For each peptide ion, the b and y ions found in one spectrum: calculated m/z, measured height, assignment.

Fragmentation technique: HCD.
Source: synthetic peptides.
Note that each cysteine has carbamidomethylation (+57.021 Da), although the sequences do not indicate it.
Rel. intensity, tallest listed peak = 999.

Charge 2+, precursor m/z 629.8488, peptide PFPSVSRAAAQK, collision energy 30
147.113 76 y1
245.128 186 b2
275.171 11 y2
346.208 15 y3
429.213 9 b4
507.788 999 y10++
556.796 16 b11++
581.322 182 y11++
731.416 34 y7
771.415 31 b7
913.489 11 b9
917.516 59 y9
984.526 14 b10
1014.569 639 y10
1112.585 33 b11
1161.637 12 y11

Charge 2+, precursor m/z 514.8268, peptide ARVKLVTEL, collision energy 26
132.102 83 y1
228.146 34 b2
261.145 136 y2
334.234 45 b6++
362.192 260 y3
384.758 198 b7++
449.279 999 b8++
455.309 122 b4
461.261 41 y4
568.393 177 b5
574.345 33 y5
667.461 795 b6
702.440 20 y6
768.509 308 b7
801.508 37 y7
897.552 98 b8

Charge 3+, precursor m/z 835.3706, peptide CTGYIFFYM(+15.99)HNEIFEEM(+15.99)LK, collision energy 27
147.113 148 y1
262.086 425 b2
319.107 370 b3
482.170 333 b4
653.311 84 y10++
726.828 95 y11++
808.360 316 y12++
812.386 201 y6
881.894 311 y13++
925.470 61 y7
955.429 999 y14++
1011.971 734 y15++
1093.502 224 y16++
1122.013 828 y17++
1168.555 159 y9
1305.614 71 y10

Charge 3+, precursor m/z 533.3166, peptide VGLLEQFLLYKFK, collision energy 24
147.113 19 y1
157.097 93 b2
270.181 86 b3
294.181 32 y2
349.715 26 y5++
383.265 22 b4
422.276 26 y3
543.821 20 y8++
585.340 98 y4
608.342 165 y9++
640.366 31 b6
664.884 320 y10++
698.424 106 y5
721.426 309 y11++
749.937 999 y12++
787.435 31 b7
811.508 47 y6
900.519 17 b8
958.576 32 y7
1086.635 20 y8
1215.677 27 y9

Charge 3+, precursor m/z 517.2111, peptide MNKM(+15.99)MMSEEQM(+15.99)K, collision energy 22
147.113 36 y1
246.091 83 b2
276.128 8 y4++
294.148 27 y2
326.634 92 b5++
340.650 19 y5++
374.186 17 b3
384.166 144 y6++
392.155 145 b6++
422.207 45 y3
435.671 72 b7++
449.686 52 y7++
500.192 78 b8++
515.206 21 y8++
521.221 41 b4
551.249 183 y4
564.713 28 b9++
588.724 20 y9++
628.743 11 b10++
652.262 198 b5
652.771 393 y10++
680.292 187 y5
702.260 49 b11++
709.793 999 y11++
767.324 646 y6
783.302 68 b6
870.334 18 b7
898.365 58 y7
999.377 8 b8

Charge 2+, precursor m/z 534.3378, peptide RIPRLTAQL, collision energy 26
132.102 571 y1
260.160 269 y2
270.192 243 b2
404.761 358 b7++
468.791 999 b8++
798.483 867 y7
911.567 612 y8

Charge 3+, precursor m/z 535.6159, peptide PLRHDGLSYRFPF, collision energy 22
166.086 999 y1
211.144 45 b2
263.139 392 y2
310.169 632 b5++
338.680 286 b6++
395.222 929 b7++
408.706 196 y6++
410.207 50 y3
438.738 600 b8++
465.248 86 y7++
504.304 85 b4
566.309 94 y4
598.320 156 b10++
619.331 72 b5
671.854 587 b11++
697.852 191 y11++
720.381 175 b12++
729.372 320 y5
754.394 169 y12++
789.437 100 b7
816.404 728 y6
929.488 89 y7
986.509 253 y8

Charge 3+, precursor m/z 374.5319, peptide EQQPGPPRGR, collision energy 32
175.119 22 y1
232.140 26 y2
243.151 23 y4++
258.108 23 b2
291.677 155 y5++
320.188 301 y6++
368.714 999 y7++
386.167 3 b3
432.744 36 y8++
485.294 22 y4
496.773 9 y9++
582.347 24 y5
639.369 53 y6
736.421 13 y7

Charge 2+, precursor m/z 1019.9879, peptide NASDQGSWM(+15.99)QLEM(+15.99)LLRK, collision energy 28
147.113 273 y1
186.087 546 b2
303.214 744 y2
388.146 334 b4
416.298 360 y3
516.205 254 b5
529.382 274 y4
573.226 252 b6
660.258 226 b7
676.417 548 y5
762.389 266 y12++
805.460 512 y6
826.418 999 y13++
883.932 496 y14++
918.544 536 y7
927.448 876 y15++
962.966 403 y16++
1046.603 308 y8
1379.717 323 y10
1523.771 551 y12

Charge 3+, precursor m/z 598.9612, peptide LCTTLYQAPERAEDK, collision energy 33
147.113 157 y1
262.140 312 y2
274.122 459 b2
375.170 49 b3
391.182 15 y3
422.712 123 y7++
462.219 41 y4
476.217 58 b4
522.259 143 y9++
589.301 56 b5
603.791 670 y10++
618.321 93 y5
660.333 414 y11++
710.857 374 y12++
747.363 38 y6
752.365 51 b6
761.381 689 y13++
841.396 297 y14++
844.416 999 y7
915.453 800 y8
1043.512 470 y9
1206.575 394 y10
1319.659 86 y11
1420.707 14 y12

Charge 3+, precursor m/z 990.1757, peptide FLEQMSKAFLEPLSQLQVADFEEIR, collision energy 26
175.119 141 y1
261.160 131 b2
288.203 141 y2
390.202 110 b3
417.246 109 y3
440.214 24 y7++
518.261 77 b4
546.288 114 y4
553.777 34 y9++
598.313 29 b10++
610.320 28 y10++
649.301 92 b5
662.834 87 b11++
693.357 250 y5
711.360 162 b12++
717.865 31 y12++
736.333 76 b6
767.902 62 b13++
808.384 399 y6
811.418 57 b14++
822.933 441 y14++
864.428 52 b7
875.448 79 b15++
879.421 999 y7
887.455 63 y15++
931.990 148 b16++
935.466 197 b8
978.489 743 y8
1045.553 96 b18++
1082.534 171 b9
1106.548 682 y9
1195.618 201 b10
1219.632 340 y10
1324.661 588 b11
1347.690 131 y11
1434.722 153 y12
1534.797 77 b13
1644.859 73 y14

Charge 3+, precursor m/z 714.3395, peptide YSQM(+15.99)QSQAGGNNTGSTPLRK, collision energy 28
147.113 49 y1
251.103 373 b2
379.161 185 b3
379.730 56 y7++
430.253 62 y8++
487.275 64 y9++
513.351 175 y4
526.197 155 b4
572.807 90 y11++
601.318 405 y12++
614.398 86 y5
636.836 450 y13++
700.866 267 y14++
744.382 784 y15++
758.452 334 y7
808.411 589 y16++
859.500 106 y8
869.346 79 b7
881.929 878 y17++
945.958 999 y18++
1201.628 73 y12